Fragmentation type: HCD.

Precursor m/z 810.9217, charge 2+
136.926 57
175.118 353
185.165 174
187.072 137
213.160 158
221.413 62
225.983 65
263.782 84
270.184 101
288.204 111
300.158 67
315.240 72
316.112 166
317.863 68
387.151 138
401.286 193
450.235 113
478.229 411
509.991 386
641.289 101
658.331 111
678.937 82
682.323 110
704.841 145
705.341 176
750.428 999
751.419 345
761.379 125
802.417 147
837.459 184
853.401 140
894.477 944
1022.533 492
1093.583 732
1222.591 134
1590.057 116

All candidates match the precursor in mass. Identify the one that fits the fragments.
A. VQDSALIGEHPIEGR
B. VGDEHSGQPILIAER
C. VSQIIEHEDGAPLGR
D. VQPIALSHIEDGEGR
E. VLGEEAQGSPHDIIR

E, which is VLGEEAQGSPHDIIR.

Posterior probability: 99%
Explained peaks: y1+ = 175.118; y2+ = 288.204; y3+ = 401.286; y6+ = 750.428; y7+ = 837.459; y8+ = 894.477; y9+ = 1022.533; y10+ = 1093.583; y13++ = 704.841; y14++ = 761.379; b2+ = 213.160; b3+ = 270.184; b9-H2O+ = 853.401; a2+ = 185.165; precursor-NH3++ = 802.417; int. GE = 187.072; int. LGE = 300.158; int. GEE = 316.112; int. GEEA = 387.151; y13++ isotope = 705.341